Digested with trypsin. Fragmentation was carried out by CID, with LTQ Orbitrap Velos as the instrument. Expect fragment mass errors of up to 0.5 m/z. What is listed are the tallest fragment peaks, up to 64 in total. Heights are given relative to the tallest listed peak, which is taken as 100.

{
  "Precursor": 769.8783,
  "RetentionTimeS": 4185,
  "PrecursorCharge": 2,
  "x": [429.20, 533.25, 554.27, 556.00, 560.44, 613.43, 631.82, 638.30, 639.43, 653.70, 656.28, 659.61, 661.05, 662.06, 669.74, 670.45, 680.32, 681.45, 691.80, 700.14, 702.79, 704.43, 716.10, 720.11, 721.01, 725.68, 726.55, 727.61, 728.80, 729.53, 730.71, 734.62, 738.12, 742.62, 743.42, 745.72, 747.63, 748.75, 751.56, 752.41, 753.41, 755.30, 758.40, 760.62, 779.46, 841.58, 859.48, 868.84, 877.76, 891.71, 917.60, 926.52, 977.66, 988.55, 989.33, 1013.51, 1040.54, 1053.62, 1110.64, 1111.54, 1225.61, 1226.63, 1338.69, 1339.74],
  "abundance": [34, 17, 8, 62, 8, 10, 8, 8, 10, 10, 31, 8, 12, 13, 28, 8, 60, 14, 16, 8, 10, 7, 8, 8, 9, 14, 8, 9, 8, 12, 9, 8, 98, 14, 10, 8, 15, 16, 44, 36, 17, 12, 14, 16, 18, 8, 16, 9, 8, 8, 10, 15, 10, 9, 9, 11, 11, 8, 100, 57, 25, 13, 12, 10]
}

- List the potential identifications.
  {"VTLDPSFVFENDR": 0.99}

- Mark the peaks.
  1110.64 -> y(9), 556.00 -> y(9)^2+, 680.32 -> y(5), 1111.54 -> y(9) isotope, 429.20 -> b(4), 1225.61 -> y(10), 779.46 -> y(6), 533.25 -> y(4), 859.48 -> b(8), 926.52 -> y(7), 681.45 -> y(5) isotope, 1226.63 -> y(10) isotope, 1338.69 -> y(11), 1013.51 -> y(8), 613.43 -> b(6) or y(10)^2+, 1339.74 -> y(11) isotope, 988.55 -> b(9)-H2O, 841.58 -> b(8)-H2O

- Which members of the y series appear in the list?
  y4, y5, y6, y7, y8, y9, y10 and y11.